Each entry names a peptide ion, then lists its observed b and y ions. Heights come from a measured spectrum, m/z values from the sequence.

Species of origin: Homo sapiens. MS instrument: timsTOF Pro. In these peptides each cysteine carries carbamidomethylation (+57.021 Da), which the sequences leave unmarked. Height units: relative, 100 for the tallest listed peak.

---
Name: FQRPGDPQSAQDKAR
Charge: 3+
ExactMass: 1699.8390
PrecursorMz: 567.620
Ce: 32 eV
mz: [344.690, 775.406, 374.251, 507.244, 635.313, 701.337, 432.235, 926.448, 617.337, 798.389, 688.374]
intensity: [100, 93, 78, 75, 66, 50, 49, 46, 40, 38, 31]
ann: ["y6++", "y7+", "y3+", "b9++", "y12++", "b6+", "b3+", "b8+", "y5+", "b7+", "y6+"]

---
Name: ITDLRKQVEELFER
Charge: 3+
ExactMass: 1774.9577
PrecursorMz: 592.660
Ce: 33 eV
mz: [723.907, 831.944, 542.311, 428.256, 781.420, 693.357, 451.230, 921.468, 304.162, 330.166, 564.314, 855.505, 954.573, 1049.526, 822.399, 1177.621]
intensity: [100, 80, 62, 61, 57, 49, 47, 43, 42, 42, 42, 42, 39, 33, 26, 13]
ann: ["y11++", "y13++", "b9++", "b7++", "y12++", "y5+", "y3+", "y7+", "y2+", "b3+", "y4+", "b7+", "b8+", "y8+", "y6+", "y9+"]

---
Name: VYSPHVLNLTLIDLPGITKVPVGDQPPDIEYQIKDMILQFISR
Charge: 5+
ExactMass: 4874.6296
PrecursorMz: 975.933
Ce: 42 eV
mz: [763.446, 562.809, 675.893, 1023.562, 746.421, 1351.697, 1253.636, 910.478, 1103.583, 1237.694, 522.303, 1122.598]
intensity: [100, 87, 81, 73, 68, 59, 57, 54, 42, 19, 11, 8]
ann: ["y6+", "b10++", "b12++", "b9+", "y12++", "y23++", "y21++", "b8+", "y18++", "b11+", "y4+", "y9+"]

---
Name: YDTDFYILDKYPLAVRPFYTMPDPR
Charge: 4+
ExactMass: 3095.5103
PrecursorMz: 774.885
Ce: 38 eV
mz: [911.969, 615.292, 830.437, 272.172, 805.304, 976.017, 1241.620, 725.369, 279.098, 1274.594, 642.241, 1090.072, 640.316, 918.388, 1437.657]
intensity: [100, 92, 86, 79, 77, 77, 75, 67, 65, 62, 55, 38, 20, 20, 19]
ann: ["y15++", "y5+", "y14++", "y2+", "b6+", "y16++", "b20++", "y12++", "b2+", "b10+", "b5+", "y18++", "y10++", "b7+", "b11+"]

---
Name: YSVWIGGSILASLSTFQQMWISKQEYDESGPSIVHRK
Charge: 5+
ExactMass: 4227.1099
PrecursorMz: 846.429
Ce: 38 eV
mz: [536.250, 490.785, 963.493, 930.466, 893.532, 649.334, 980.564, 1209.597, 850.409, 1076.578, 1080.048, 836.510, 739.457, 555.307, 1224.633, 1109.606]
intensity: [100, 75, 61, 55, 49, 46, 44, 41, 40, 40, 33, 31, 29, 26, 15, 14]
ann: ["b4+", "y9++", "b9+", "y16++", "y8+", "b5+", "y9+", "y20++", "b8+", "b10+", "y18++", "y7+", "y6+", "y10++", "y11+", "y10+"]

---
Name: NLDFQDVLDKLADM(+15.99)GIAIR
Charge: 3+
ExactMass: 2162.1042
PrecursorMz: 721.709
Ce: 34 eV
mz: [359.240, 609.829, 773.419, 618.288, 676.381, 666.371, 837.448, 968.496, 975.529, 228.134, 910.982, 832.384, 791.408, 490.230, 1025.038, 343.161, 594.798, 862.445, 1331.735]
intensity: [100, 85, 81, 79, 69, 66, 59, 57, 54, 50, 43, 42, 41, 38, 37, 35, 26, 21, 14]
ann: ["y3+", "y11++", "y14++", "b5+", "y6+", "y12++", "y15++", "y17++", "y9+", "b2+", "y16++", "b7+", "y7+", "b4+", "y18++", "b3+", "b10++", "y8+", "y12+"]

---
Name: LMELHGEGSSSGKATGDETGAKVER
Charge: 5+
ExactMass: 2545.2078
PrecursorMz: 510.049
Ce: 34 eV
mz: [330.195, 1004.501, 531.325, 403.230, 659.383, 617.307, 1061.522, 602.362, 889.474, 760.431, 1233.607, 1162.570, 304.162]
intensity: [100, 87, 72, 55, 55, 54, 51, 50, 46, 41, 41, 27, 26]
ann: ["y6++", "y9+", "y4+", "y3+", "y6+", "y12++", "y10+", "y5+", "y8+", "y7+", "y12+", "y11+", "y2+"]